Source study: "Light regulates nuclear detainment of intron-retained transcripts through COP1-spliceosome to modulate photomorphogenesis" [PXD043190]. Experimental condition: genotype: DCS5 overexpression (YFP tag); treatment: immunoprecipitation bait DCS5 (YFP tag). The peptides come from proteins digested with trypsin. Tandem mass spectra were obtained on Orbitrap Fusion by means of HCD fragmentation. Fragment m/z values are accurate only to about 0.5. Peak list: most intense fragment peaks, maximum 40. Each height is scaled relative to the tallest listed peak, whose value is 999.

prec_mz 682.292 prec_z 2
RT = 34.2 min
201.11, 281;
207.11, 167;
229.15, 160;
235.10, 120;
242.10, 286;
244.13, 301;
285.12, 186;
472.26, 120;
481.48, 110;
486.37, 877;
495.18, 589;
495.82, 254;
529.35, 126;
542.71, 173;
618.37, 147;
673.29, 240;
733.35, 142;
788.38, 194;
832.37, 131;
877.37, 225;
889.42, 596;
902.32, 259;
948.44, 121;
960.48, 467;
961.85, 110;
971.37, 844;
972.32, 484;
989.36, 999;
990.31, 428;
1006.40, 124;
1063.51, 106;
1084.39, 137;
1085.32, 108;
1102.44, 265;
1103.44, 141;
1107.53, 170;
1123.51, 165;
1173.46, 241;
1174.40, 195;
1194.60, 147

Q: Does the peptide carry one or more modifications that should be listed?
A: No, nothing to report.

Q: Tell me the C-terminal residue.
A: Threonine [T].

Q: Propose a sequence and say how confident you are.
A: HFDGSEDNSLAAT
Certainty: almost certain, 99%

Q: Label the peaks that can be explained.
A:
- b9, 989.36
- b9-H2O, 971.37
- b9^2+, 495.18
- b9-H2O isotope, 972.32
- b9 isotope, 990.31
- y3-H2O, 244.13
- b10, 1102.44
- b8, 902.32
- b11, 1173.46
- b11 isotope, 1174.40
- b7, 788.38
- b2, 285.12
- b10 isotope, 1103.44
- b10-H2O, 1084.39
- b10-H2O isotope, 1085.32

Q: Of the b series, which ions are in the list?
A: b2, b7, b8, b9, b10 and b11.

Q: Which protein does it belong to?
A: Trifunctional UDP-glucose 4,6-dehydratase/UDP-4-keto-6-deoxy-D-glucose 3,5-epimerase/UDP-4-keto-L-rhamnose-reductase RHM1 (RHM1, Q9SYM5), residues 347 to 359.

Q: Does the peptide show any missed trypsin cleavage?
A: There are none.

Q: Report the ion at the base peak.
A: The ion observed at m/z 989.36 is b9. It represents the first 9 residues (HFDGSEDNS), charge 1+.